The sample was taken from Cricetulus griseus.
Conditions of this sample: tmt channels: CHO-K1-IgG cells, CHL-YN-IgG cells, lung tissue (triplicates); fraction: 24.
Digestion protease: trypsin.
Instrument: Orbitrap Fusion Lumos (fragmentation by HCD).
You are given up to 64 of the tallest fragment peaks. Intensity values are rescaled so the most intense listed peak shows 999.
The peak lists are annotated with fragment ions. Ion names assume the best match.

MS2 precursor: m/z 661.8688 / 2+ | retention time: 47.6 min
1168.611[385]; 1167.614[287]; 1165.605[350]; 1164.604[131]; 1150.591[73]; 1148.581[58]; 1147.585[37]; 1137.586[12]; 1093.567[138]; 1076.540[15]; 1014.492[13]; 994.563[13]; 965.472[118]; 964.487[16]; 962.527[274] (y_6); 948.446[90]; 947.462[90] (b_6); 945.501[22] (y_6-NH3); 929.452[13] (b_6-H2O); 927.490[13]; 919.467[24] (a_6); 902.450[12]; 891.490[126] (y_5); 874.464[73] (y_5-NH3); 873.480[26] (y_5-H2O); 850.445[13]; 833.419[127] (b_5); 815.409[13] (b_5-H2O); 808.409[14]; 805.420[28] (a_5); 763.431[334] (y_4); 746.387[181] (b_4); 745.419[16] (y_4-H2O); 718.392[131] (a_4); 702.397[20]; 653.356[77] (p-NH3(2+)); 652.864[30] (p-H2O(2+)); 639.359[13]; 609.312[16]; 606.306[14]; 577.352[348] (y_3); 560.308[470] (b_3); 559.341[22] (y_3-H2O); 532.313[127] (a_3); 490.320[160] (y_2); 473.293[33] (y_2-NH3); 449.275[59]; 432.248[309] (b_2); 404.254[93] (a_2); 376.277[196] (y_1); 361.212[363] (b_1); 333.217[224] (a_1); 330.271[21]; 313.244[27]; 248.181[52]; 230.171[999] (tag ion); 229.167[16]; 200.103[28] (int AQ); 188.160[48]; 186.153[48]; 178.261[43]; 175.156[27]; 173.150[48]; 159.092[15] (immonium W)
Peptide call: [TMT6plex]-MAQWSNK[TMT6plex] (confidence 0.99)
PTMs: a TMT 6/10/11-plex tag on the N-terminus and a TMT 6/10/11-plex tag on K7
Molecular formula: C53[13C]8H97N13[15N]2O15S